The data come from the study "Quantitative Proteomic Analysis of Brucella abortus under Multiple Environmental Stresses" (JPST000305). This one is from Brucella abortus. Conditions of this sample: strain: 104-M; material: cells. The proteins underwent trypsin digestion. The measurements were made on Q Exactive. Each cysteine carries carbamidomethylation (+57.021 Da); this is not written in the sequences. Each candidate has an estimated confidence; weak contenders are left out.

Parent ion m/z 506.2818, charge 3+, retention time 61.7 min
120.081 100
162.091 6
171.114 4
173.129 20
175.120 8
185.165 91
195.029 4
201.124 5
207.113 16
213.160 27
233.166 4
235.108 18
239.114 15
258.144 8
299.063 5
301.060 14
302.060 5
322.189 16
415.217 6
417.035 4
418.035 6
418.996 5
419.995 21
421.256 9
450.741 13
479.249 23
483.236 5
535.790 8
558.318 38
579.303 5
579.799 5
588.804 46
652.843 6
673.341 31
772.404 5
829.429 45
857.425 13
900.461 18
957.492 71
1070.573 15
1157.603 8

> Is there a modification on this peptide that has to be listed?
No.

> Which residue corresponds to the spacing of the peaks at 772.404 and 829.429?
Observed 57.025, residue mass 57.021, matched to glycine (G).

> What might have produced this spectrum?
VIFSLGAGVDHVFR
Probability correct: 0.99

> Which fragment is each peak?
120.081 -> imm F | 171.114 -> LG internal | 173.129 -> SL-CO internal | 175.120 -> y1 | 185.165 -> a2 | 201.124 -> SL internal | 207.113 -> FS-CO internal | 213.160 -> b2 | 235.108 -> FS internal | 258.144 -> SLG internal | 322.189 -> y2 | 415.217 -> y7++ | 421.256 -> y3 | 450.741 -> y8++ | 479.249 -> y9++ | 535.790 -> y10++ | 558.318 -> y4 | 579.303 -> y11++ | 652.843 -> y12++ | 673.341 -> y5 | 772.404 -> y6 | 829.429 -> y7 | 900.461 -> y8 | 957.492 -> y9 | 1070.573 -> y10 | 1157.603 -> y11

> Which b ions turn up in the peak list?
b2.

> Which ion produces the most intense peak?
m/z 120.081 is assigned as imm F, that is, the immonium ion of phenylalanine.

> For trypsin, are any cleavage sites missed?
The peptide contains none.